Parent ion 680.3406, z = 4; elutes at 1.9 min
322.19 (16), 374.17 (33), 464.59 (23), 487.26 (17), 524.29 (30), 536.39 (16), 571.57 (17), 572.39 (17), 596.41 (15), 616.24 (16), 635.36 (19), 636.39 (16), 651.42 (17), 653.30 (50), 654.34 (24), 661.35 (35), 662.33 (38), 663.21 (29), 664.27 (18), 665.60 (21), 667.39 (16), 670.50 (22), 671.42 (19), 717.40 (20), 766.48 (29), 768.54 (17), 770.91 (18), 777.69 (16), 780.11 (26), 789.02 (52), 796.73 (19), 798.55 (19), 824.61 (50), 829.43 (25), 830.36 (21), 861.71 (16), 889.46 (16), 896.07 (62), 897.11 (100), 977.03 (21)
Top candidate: AHYVLMNVE(me)APQEVIDELETTFR
Probability correct: 0.35
Not ruled out: nothing close
What each peak is: 322.19 y2 | 524.29 y4 | 536.39 b9(2+) | 635.36 y5-H2O | 653.30 y5 | 654.34 y5 13C | 766.48 y6 | 789.02 y13(2+) | 798.55 b14(2+) | 824.61 y14(2+) | 829.43 b7 | 896.07 y15(2+) | 977.03 b17(2+)

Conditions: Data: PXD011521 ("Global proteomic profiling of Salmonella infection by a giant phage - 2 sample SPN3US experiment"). Protease: trypsin. What were the spectra measured on? LTQ Orbitrap Velos. Fragment m/z values are accurate only to about 0.5.